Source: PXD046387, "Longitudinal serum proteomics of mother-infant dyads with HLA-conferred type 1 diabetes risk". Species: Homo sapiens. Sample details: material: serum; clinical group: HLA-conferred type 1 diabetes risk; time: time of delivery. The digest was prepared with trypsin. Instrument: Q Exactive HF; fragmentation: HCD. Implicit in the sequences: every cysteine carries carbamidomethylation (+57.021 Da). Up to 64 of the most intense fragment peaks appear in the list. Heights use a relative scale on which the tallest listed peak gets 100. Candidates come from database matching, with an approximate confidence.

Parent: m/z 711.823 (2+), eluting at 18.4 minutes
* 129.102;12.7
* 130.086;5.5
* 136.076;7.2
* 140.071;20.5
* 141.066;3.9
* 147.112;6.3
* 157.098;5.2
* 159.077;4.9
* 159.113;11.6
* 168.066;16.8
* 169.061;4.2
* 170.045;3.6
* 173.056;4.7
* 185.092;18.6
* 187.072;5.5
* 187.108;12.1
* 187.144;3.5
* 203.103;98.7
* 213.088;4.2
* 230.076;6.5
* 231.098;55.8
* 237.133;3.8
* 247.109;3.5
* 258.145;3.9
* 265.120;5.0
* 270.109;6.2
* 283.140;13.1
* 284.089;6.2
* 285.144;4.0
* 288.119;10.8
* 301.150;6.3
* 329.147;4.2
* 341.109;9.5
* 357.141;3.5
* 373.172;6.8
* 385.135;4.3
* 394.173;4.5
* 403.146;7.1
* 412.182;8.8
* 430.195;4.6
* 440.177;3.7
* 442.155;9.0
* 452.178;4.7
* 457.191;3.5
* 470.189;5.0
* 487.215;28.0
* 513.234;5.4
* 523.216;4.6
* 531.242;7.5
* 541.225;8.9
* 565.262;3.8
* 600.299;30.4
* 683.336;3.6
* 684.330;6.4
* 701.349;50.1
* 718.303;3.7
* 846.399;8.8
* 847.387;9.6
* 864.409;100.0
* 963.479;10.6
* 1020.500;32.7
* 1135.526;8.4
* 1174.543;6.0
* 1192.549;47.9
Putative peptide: TEGDGVYTLNN(-nh3)EK
Reliability: about even
Close rivals: TEGDGVYTLN(-nh3)NEK - less likely
These differ only in where the modification sits.
Peak annotations, assuming the first: 129.102: y1-H2O | 130.086: y1-NH3 | 136.076: Imm-Y | 147.112: y1 | 157.098: int GV | 159.077: int EG-CO | 169.061: int EG-H2O | 173.056: int GD | 187.072: int EG | 203.103: a2 | 213.088: b2-H2O | 230.076: int GDG | 231.098: b2 | 247.109: int YT-H2O | 258.145: y2-H2O | 265.120: int YT | 270.109: b3-H2O | 288.119: b3 | 329.147: int GDGV | 341.109: int NN(-nh3)E | 373.172: y3 | 385.135: b4-H2O | 403.146: b4 | 442.155: b5-H2O | 470.189: y4-NH3 | 487.215: y4 | 541.225: b6-H2O | 600.299: y5 | 683.336: y6-H2O | 701.349: y6 | 846.399: y7-H2O | 847.387: y7-NH3 | 864.409: y7 | 963.479: y8 | 1020.500: y9 | 1135.526: y10 | 1174.543: y11-H2O | 1192.549: y11